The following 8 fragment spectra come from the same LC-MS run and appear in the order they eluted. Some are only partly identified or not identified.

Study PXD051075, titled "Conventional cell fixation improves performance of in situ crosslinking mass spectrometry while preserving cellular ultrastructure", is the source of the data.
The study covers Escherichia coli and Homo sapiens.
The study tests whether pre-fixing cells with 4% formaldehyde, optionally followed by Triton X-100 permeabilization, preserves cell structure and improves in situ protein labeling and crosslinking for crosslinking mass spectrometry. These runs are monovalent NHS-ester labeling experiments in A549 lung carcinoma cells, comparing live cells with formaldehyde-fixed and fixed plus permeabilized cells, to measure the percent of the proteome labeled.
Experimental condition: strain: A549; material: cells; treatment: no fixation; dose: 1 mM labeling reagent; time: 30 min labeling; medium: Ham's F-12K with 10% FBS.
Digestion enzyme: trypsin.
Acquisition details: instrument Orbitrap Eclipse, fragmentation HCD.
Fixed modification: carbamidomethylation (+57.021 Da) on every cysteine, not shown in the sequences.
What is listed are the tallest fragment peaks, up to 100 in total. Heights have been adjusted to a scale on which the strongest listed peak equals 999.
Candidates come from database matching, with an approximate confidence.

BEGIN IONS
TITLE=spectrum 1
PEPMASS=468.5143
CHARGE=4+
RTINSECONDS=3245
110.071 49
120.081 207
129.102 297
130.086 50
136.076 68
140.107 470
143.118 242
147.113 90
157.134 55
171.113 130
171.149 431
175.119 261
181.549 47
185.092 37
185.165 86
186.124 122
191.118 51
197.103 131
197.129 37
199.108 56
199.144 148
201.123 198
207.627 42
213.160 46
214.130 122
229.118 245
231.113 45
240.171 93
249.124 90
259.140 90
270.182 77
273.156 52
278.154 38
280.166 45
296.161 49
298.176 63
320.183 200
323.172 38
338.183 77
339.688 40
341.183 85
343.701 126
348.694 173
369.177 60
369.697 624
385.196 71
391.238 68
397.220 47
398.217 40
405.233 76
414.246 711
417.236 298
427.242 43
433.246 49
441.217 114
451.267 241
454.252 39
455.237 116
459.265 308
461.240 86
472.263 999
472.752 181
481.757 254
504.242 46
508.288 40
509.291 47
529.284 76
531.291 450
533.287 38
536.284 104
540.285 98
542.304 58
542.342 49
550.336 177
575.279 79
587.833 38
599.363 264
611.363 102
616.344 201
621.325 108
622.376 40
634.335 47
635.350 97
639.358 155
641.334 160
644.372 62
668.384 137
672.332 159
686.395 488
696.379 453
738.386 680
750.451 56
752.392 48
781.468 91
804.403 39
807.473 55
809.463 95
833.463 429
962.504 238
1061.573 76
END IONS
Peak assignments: 175.12 (y1); 414.25 (y4); 207.63 (y4²⁺); 542.34 (y5); 599.36 (y6); 686.40 (y7); 343.70 (y7²⁺); 833.46 (y8); 417.24 (y8²⁺); 962.50 (y9); 481.76 (y9²⁺); 1061.57 (y10); 531.29 (y10²⁺); 587.83 (y11²⁺); 616.34 (y12²⁺); 214.13 (b2); 398.22 (b4); 455.24 (b5); 639.36 (b6); 320.18 (b6²⁺); 696.38 (b7); 348.69 (b7²⁺); 809.46 (b8); 405.23 (b8²⁺); 542.30 (b16³⁺); 397.22 (y4-NH3); 668.38 (y7-H2O); 472.75 (y9-H2O²⁺); 197.10 (b2-NH3); 339.69 (b7-H2O²⁺); 427.24 (a5); 611.36 (a6); 781.47 (a8); 143.12 (internal GI-CO); 171.11 (internal GI); 185.09 (internal PS); 185.17 (internal IV-CO); 186.12 (internal GK); 201.12 (internal VE-CO); 213.16 (internal IV); 229.12 (internal VE); 270.18 (internal GIV); 273.16 (internal SGK); 120.08 (immonium F)
Match: GRPSGK[Propionyl]GIVEFSGKPAAR as its M+1 isotope
Confidence: 0.90

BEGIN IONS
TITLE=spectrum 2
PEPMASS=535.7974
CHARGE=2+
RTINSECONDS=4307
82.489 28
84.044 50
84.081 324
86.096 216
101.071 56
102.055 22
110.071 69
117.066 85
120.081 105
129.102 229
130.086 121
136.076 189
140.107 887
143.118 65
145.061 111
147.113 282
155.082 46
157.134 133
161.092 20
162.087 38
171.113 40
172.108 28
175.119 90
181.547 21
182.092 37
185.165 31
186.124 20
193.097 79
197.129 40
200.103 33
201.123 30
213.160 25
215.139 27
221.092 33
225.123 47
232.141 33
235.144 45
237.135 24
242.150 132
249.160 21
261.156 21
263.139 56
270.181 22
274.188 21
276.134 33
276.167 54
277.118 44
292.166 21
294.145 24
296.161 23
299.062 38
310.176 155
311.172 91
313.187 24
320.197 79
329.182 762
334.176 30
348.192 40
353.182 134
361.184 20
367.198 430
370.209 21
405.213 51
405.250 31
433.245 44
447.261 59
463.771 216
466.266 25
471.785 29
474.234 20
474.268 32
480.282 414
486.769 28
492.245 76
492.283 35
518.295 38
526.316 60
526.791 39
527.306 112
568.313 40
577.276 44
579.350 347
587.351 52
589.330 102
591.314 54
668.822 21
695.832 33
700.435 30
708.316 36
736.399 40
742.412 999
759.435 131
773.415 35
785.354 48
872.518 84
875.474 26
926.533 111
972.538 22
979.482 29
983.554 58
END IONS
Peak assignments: 147.11 (y1); 310.18 (y2); 367.20 (y3); 480.28 (y4); 579.35 (y5); 742.41 (y6); 926.53 (y7); 463.77 (y7²⁺); 983.55 (y8); 492.28 (y8²⁺); 145.06 (b2); 329.18 (b3); 492.25 (b4); 591.31 (b5); 296.16 (b5²⁺); 129.10 (y1-H2O); 130.09 (y1-NH3); 292.17 (y2-H2O); 311.17 (b3-H2O); 474.23 (b4-H2O); 117.07 (a2); 526.79 (p-H2O²⁺); 143.12 (internal LG-CO); 171.11 (internal LG); 185.17 (internal VL-CO); 193.10 (internal GY-CO); 213.16 (internal VL); 221.09 (internal GY); 235.14 (internal YV-CO); 242.15 (internal GK[Propionyl]); 263.14 (internal YV); 270.18 (internal VLG); 320.20 (internal K[Propionyl]Y-CO); 334.18 (internal LGY); 348.19 (internal K[Propionyl]Y); 405.21 (internal GK[Propionyl]Y); 433.25 (internal YVLG); 447.26 (internal K[Propionyl]YV); 84.08 (immonium K-NH3); 86.10 (immonium L/I); 136.08 (immonium Y)
Match: SGK[Propionyl]YVLGYK
Confidence: 0.90

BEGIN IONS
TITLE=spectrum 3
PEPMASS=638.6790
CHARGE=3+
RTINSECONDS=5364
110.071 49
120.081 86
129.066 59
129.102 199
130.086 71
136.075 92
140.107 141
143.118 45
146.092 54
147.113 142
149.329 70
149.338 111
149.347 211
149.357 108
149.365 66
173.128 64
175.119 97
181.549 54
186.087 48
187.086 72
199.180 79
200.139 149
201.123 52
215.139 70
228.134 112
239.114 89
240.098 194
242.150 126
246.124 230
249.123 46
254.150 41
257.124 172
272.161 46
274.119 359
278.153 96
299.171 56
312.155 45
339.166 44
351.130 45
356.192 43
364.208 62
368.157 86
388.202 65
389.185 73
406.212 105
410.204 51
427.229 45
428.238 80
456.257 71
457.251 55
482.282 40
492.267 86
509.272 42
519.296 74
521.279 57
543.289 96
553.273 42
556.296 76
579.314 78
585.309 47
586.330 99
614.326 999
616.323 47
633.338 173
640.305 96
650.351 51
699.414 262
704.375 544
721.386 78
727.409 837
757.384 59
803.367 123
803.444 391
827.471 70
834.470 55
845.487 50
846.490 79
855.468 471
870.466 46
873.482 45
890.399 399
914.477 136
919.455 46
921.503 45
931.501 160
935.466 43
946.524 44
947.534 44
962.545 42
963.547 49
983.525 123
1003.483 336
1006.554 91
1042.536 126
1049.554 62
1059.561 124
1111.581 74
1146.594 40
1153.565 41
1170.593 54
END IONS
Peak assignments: 147.11 (y1); 278.15 (y2); 406.21 (y3); 519.30 (y4); 633.34 (y5); 704.38 (y6); 803.44 (y7); 931.50 (y8); 1059.56 (y9); 456.26 (b3); 543.29 (b4); 614.33 (b5); 727.41 (b6); 364.21 (b6²⁺); 855.47 (b7); 428.24 (b7²⁺); 983.53 (b8); 492.27 (b8²⁺); 1111.58 (b9); 556.30 (b9²⁺); 129.10 (y1-H2O); 130.09 (y1-NH3); 388.20 (y3-H2O); 389.19 (y3-NH3); 914.48 (y8-NH3); 1042.54 (y9-NH3); 1170.59 (y10-NH3); 870.47 (y15-H2O²⁺); 586.33 (a5); 699.41 (a6); 827.47 (a7); 186.09 (internal AN); 200.14 (internal QV-CO); 228.13 (internal QV); 242.15 (internal IQ); 254.15 (internal SAI-H2O); 257.12 (internal QQ); 272.16 (internal SAI); 299.17 (internal QVA); 356.19 (internal QQV); 427.23 (internal QQVA)
Match: RK[Propionyl]DSAIQQQVANLQMK
Confidence: 0.90

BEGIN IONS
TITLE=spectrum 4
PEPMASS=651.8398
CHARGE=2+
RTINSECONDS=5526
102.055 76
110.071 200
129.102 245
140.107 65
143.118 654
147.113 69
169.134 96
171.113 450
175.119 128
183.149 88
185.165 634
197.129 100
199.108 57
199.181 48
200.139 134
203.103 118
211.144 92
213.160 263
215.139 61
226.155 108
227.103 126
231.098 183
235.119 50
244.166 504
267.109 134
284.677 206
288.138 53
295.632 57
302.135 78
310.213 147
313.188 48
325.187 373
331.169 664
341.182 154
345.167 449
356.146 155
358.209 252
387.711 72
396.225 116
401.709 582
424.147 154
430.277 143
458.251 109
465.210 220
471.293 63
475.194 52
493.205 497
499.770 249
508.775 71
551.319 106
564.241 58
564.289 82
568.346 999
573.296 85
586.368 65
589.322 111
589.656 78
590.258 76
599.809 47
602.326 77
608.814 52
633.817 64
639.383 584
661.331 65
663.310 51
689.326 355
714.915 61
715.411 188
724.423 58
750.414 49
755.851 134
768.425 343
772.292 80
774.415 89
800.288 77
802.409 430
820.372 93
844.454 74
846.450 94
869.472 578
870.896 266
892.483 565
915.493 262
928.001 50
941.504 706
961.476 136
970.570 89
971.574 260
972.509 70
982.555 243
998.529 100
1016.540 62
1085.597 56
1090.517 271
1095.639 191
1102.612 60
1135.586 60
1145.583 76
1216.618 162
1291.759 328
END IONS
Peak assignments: 175.12 (y1); 586.37 (y4); 715.41 (y5); 358.21 (y5²⁺); 846.45 (y6); 961.48 (y7); 1090.52 (y8); 213.16 (b2); 185.17 (a2); 102.06 (immonium E)
Match: LVEDMENK[Propionyl]IR
Confidence: 0.40

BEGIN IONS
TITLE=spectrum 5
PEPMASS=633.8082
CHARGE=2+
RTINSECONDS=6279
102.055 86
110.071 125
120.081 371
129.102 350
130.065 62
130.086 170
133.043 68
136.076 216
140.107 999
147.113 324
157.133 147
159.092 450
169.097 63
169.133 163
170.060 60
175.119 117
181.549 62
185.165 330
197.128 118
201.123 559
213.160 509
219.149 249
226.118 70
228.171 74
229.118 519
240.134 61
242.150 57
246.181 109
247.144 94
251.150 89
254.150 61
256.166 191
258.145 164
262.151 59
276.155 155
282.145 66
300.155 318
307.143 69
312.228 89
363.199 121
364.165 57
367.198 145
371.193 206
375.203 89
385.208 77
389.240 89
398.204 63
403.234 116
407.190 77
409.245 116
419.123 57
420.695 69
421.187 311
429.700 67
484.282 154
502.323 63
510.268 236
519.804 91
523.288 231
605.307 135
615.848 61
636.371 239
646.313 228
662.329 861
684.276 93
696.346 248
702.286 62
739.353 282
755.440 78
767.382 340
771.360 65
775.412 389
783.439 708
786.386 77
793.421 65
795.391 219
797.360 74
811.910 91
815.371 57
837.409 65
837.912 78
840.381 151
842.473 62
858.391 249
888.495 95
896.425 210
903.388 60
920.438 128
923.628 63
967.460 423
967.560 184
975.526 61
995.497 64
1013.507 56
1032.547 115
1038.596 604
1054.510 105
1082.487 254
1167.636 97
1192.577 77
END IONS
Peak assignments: 175.12 (y1); 262.15 (y2); 363.20 (y3); 510.27 (y4); 696.35 (y5); 767.38 (y6); 896.43 (y7); 967.46 (y8); 1082.49 (y9); 300.16 (b2); 371.19 (b3); 282.15 (b2-H2O); 157.13 (a1); 102.06 (immonium E); 120.08 (immonium F); 159.09 (immonium W)
Match: K[Propionyl]DAEAWFTSR
Confidence: 0.90

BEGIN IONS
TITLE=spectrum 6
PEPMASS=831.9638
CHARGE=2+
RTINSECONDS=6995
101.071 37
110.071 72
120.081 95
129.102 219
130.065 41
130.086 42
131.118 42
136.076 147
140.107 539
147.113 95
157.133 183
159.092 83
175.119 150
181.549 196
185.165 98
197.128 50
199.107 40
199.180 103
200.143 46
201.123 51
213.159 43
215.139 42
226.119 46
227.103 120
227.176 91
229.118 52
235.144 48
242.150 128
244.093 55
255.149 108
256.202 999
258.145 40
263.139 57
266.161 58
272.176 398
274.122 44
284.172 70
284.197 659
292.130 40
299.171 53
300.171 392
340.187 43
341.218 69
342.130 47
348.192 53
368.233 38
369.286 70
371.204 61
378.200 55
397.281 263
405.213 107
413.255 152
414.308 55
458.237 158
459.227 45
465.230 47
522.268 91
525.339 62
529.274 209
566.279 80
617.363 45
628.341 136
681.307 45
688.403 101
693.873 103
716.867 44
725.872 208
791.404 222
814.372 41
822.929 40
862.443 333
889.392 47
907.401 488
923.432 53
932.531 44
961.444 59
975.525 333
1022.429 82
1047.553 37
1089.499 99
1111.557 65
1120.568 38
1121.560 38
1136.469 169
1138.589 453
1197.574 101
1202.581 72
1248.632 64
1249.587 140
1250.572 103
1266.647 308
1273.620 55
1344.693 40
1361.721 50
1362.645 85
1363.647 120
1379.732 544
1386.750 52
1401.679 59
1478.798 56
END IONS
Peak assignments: 147.11 (y1); 284.17 (y2); 371.20 (y3); 458.24 (y4); 529.27 (y5); 628.34 (y6); 791.40 (y7); 862.44 (y8); 975.53 (y9); 1138.59 (y10); 1266.65 (y11); 1478.80 (y13); 284.20 (b2); 397.28 (b3); 525.34 (b4); 688.40 (b5); 129.10 (y1-H2O); 130.09 (y1-NH3); 266.16 (y2-H2O); 1120.57 (y10-H2O); 1121.56 (y10-NH3); 1248.63 (y11-H2O); 157.13 (a1); 256.20 (a2); 369.29 (a3); 185.17 (internal VI-CO); 213.16 (internal VI); 235.14 (internal YV-CO); 242.15 (internal IQ); 258.15 (internal VAS); 263.14 (internal YV); 292.13 (internal QY); 341.22 (internal VIQ); 348.19 (internal YLA); 405.21 (internal IQY); 101.07 (immonium Q); 110.07 (immonium H); 136.08 (immonium Y)
Match: K[Propionyl]VIQYLAYVASSHK
Confidence: 0.90

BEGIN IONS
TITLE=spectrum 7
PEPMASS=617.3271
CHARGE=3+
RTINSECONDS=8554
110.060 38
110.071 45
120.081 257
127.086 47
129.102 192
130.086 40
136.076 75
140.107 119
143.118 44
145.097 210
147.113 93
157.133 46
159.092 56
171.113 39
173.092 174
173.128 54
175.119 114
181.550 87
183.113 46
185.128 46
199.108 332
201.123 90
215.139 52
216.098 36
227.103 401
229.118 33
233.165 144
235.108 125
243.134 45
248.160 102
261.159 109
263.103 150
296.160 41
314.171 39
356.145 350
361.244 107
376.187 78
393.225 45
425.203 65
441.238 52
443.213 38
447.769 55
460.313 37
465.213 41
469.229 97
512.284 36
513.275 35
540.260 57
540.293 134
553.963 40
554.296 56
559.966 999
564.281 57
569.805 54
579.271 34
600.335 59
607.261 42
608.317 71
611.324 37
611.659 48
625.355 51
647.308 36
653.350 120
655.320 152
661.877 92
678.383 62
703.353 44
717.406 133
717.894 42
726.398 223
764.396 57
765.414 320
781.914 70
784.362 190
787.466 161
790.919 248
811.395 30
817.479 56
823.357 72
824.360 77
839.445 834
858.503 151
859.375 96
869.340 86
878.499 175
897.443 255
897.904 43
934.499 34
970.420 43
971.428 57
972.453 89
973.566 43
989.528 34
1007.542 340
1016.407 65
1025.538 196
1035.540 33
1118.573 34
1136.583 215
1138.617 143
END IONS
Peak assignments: 175.12 (y1); 393.23 (y3); 540.29 (y4); 655.32 (y5); 784.36 (y6); 897.44 (y7); 1025.54 (y8); 513.28 (y8²⁺); 1138.62 (y9); 661.88 (y10²⁺); 726.40 (y11²⁺); 790.92 (y12²⁺); 839.45 (y13²⁺); 559.97 (y13³⁺); 173.09 (b2); 781.91 (y12-H2O²⁺); 145.10 (a2); 611.32 (p-H2O³⁺); 356.15 (internal PEE); 425.20 (internal EEK[Propionyl]-H2O); 443.21 (internal EEK[Propionyl]); 653.35 (internal PEEK[Propionyl]L); 120.08 (immonium F); 611.66 (p-H2O³⁺ 13C)
Match: ATPEEK[Propionyl]LKLEDFFAR
Confidence: 0.90

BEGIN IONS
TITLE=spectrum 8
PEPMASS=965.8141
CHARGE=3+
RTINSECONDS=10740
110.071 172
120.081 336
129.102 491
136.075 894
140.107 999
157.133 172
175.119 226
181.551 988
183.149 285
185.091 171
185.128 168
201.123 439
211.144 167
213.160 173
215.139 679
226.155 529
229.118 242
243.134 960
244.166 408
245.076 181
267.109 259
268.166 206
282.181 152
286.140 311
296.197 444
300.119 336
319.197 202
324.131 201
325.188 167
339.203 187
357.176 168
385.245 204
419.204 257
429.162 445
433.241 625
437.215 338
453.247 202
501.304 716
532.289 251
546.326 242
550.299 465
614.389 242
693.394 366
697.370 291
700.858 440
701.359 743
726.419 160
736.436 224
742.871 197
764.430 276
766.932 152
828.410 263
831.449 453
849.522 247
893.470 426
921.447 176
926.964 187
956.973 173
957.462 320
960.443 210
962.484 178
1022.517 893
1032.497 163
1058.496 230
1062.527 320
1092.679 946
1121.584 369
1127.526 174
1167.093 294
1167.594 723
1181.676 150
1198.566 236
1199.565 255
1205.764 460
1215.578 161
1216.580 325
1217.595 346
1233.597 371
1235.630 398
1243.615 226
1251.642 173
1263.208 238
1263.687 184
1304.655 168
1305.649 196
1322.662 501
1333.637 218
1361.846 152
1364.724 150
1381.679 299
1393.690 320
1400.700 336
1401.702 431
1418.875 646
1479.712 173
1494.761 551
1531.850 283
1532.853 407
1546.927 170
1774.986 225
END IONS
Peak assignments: 319.20 (y3); 433.24 (y4); 546.33 (y5); 693.39 (y6); 764.43 (y7); 893.47 (y8); 1022.52 (y9); 1121.58 (y10); 1235.63 (y11); 1322.66 (y12); 1393.69 (y13); 1494.76 (y14); 267.11 (b2); 324.13 (b3); 437.22 (b4); 550.30 (b5); 697.37 (b6); 828.41 (b7); 957.46 (b8); 1058.50 (b9); 1216.58 (b11); 1400.70 (b12); 129.10 (y1-H2O); 201.12 (y2-NH3); 1304.66 (y12-H2O); 419.20 (b4-H2O); 532.29 (b5-H2O); 1127.53 (b10-H2O); 1198.57 (b11-H2O); 110.07 (immonium H); 120.08 (immonium F); 1199.57 (b11-H2O 13C); 1305.65 (y12-H2O 13C); 1401.70 (b12 13C)
Match: EHGLIFMETSAK[Propionyl]TASNVEEAFINTAK as its M+1 isotope
Confidence: 0.90